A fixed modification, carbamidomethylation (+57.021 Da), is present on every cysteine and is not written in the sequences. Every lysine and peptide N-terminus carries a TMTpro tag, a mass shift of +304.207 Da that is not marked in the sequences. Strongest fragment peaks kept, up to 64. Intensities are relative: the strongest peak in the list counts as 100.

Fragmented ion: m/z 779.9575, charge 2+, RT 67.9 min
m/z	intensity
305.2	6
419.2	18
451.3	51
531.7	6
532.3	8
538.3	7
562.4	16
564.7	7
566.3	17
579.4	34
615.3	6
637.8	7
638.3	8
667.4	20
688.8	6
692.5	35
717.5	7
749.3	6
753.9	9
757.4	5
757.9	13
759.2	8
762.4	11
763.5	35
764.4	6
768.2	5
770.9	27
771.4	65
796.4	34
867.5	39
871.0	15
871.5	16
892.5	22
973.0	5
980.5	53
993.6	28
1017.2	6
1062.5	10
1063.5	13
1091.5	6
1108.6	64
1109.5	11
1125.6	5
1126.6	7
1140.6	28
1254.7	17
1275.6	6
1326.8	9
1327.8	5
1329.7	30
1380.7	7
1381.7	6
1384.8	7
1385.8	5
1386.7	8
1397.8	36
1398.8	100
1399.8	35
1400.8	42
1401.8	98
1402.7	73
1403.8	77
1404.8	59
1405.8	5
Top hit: NFTEALQK
ID confidence: confident, 99%
Modified residues: only the fixed ones | Calculated monoisotopic mass: 1557.9012 Da | Precursor error: -0.5 ppm | Share of listed intensity explained: 38% | Bonds covered: 7 of 7 | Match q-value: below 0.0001 | Protein match: Carbamoyl phosphate synthase large chain (carB, A0A291Q485) | Organism: Streptomyces formicae | Measured neutral mass: 1557.900 Da | Residues whose order the peaks leave open: none
Peak labels:
451.3	y1 +K
579.4	y2 +Q
692.5	y3 +L
763.5	y4 +A
892.5	y5 +E
993.6	y6 +T
1140.6	y7 +F
419.2	b1 +N
566.3	b2 +F
667.4	b3 +T
796.4	b4 +E
867.5	b5 +A
980.5	b6 +L
1108.6	b7 +Q
562.4	y2-NH3
1091.5	b7-NH3
538.3	a2
770.9	p-H2O²⁺
764.4	y4 iso1
1109.5	b7 iso1

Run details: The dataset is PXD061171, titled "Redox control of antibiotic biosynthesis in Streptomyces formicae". The sample was sourced from Streptomyces formicae. Sample conditions: material: whole-cell biomass; medium: SFM agar; time: 5 days growth. Digestion: trypsin. The fragmentation method was CID, and the measurements were made on Orbitrap Eclipse. Low-resolution MS/MS; allow 0.5 m/z on fragment masses.